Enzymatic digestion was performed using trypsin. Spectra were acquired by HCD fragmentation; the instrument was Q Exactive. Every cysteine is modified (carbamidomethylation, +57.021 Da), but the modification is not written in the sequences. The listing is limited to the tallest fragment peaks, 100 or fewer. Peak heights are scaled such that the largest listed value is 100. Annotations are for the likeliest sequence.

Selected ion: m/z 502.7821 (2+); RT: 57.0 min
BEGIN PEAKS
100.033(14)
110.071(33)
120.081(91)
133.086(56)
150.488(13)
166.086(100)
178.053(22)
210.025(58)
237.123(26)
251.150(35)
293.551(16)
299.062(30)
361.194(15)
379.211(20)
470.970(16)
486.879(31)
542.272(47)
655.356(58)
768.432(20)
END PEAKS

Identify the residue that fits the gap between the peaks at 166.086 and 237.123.
Gap 71.037: alanine (A), residue mass 71.037.

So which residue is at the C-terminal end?
The residue is phenylalanine (F).

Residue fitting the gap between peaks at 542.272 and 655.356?
Between the peaks lies a gap of 113.084, matching leucine or isoleucine (L/I), for which the residue mass is 113.084.

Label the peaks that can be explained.
m/z 166.086: y1
m/z 237.123: y2
m/z 251.150: b2
m/z 379.211: b3
m/z 542.272: b4
m/z 655.356: b5
m/z 361.194: b3-H2O
m/z 110.071: imm. H
m/z 120.081: imm. F

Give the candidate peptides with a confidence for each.
HLQYLLAF
Chance of being right: 0.99

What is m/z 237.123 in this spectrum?
m/z: 237.123 | Ion: y2 | Description: the last 2 residues (AF), charge 1+

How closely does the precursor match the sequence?
The theoretical m/z is 502.7818, which gives an error of +0.5 ppm.